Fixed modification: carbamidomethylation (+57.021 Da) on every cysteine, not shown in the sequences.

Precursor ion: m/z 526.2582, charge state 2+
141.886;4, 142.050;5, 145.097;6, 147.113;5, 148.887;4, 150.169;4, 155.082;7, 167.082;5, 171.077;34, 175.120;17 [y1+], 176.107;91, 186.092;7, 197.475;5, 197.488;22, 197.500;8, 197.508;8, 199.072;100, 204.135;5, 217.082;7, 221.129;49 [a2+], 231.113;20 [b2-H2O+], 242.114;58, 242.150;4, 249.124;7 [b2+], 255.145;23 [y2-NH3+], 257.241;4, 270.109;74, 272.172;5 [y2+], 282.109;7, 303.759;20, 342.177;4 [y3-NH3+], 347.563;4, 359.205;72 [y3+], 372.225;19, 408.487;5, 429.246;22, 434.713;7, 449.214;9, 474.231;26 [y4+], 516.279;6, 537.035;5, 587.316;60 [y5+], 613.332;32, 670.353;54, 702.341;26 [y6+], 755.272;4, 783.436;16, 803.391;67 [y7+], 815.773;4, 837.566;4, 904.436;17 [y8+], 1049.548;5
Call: FTTDLDSPR
Assignment confidence: 0.99
PTMs: none | Theoretical neutral mass: 1050.4982 Da | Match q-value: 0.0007 | Organism: Equus caballus | Measured neutral mass: 1050.502 Da | Residues the ladder does not order: none

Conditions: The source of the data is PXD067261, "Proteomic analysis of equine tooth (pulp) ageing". Sample from Equus caballus. Sample details: material: dental pulp of cheek tooth; extract: guanidine hydrochloride extract. The proteins underwent trypsin digestion. The experiment used Q Exactive HF as its mass spectrometer.